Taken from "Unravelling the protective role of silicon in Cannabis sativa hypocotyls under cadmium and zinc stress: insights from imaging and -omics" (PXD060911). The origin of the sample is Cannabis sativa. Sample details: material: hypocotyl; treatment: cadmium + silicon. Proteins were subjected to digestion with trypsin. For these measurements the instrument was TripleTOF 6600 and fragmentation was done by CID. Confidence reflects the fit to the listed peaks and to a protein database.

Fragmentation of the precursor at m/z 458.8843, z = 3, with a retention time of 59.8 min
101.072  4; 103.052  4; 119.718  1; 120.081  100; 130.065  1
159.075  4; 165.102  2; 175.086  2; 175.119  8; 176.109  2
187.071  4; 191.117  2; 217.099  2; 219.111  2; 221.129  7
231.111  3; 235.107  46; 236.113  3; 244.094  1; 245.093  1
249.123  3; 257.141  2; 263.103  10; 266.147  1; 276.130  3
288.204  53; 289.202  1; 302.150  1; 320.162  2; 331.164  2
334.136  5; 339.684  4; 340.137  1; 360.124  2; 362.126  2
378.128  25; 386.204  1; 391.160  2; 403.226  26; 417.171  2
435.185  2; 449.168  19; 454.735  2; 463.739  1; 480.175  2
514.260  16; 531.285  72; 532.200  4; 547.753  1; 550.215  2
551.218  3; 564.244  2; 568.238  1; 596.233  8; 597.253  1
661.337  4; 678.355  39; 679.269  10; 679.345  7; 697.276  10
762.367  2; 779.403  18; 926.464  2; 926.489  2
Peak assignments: 175.119 y1+ | 288.204 y2+ | 403.226 y3+ | 531.285 y4+ | 266.147 y4++ | 678.355 y5+ | 339.684 y5++ | 779.403 y6+ | 926.464 y7+ | 463.739 y7++ | 263.103 b2+ | 378.128 b3+ | 449.168 b4+ | 596.233 b5+ | 697.276 b6+ | 386.204 y3-NH3+ | 514.260 y4-NH3+ | 257.141 y4-H2O++ | 661.337 y5-NH3+ | 331.164 y5-NH3++ | 762.367 y6-NH3+ | 454.735 y7-H2O++ | 245.093 b2-H2O+ | 360.124 b3-H2O+ | 679.269 b6-H2O+ | 235.107 a2+ | 568.238 a5+ | 159.075 internal-DA-CO | 187.071 internal-DA | 191.117 internal-AF-CO | 219.111 internal-AF | 221.129 internal-FT-CO | 231.111 internal-FT-H2O | 244.094 internal-QD | 249.123 internal-FT | 302.150 internal-AFT-H2O | 320.162 internal-AFT | 334.136 internal-FDA | 391.160 internal-FQD | 435.185 internal-DAFT | 101.072 Imm-Q | 120.081 Imm-F
ID: DFDAFTFQDLR
Certainty: 99%
Modifications: none
Formula: C63H87N15O20
Calculated mass: 1373.6252 Da
Mass error: +4.3 ppm
Intensity explained: 91%
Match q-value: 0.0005
Neutral mass: 1373.631 Da
Order taken from the database: D1-F2